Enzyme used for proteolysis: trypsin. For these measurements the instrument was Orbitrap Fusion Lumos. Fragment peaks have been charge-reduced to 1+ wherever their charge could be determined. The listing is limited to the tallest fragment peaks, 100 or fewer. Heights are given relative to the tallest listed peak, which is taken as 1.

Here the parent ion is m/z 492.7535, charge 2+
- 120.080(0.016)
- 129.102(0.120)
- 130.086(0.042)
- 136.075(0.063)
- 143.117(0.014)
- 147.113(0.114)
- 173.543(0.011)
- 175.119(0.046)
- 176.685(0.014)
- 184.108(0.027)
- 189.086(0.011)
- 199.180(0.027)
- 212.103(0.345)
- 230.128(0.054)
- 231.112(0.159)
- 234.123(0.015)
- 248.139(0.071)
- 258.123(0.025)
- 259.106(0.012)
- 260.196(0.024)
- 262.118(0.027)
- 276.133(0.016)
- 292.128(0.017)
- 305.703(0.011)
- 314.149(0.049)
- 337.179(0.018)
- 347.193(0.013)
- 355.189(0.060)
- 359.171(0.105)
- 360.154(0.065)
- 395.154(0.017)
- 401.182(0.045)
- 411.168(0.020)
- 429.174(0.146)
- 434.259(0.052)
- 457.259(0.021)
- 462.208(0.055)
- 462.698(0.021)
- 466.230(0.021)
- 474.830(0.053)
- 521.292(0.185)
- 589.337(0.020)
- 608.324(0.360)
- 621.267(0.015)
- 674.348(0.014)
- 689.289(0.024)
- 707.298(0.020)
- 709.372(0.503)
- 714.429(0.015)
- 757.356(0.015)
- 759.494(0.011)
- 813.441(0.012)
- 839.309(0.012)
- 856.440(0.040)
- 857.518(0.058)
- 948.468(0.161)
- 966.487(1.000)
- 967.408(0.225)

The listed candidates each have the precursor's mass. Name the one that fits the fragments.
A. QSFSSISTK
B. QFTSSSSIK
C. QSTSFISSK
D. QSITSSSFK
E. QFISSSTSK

Choose B, QFTSSSSIK. In terms of matched b and y ions, the counts are 2 for A, 9 for B, 3 for C, 2 for D and 5 for E.

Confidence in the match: firm
Fragment ions:
120.080	Imm-F
129.102	y1-H2O
130.086	y1-NH3
147.113	y1
248.139	a2
258.123	b2-H2O
259.106	b2-NH3
260.196	y2
276.133	b2
355.189	y7(2+)
359.171	b3-H2O
360.154	b3-NH3
434.259	y4
521.292	y5
608.324	y6
707.298	b7-H2O
709.372	y7
856.440	y8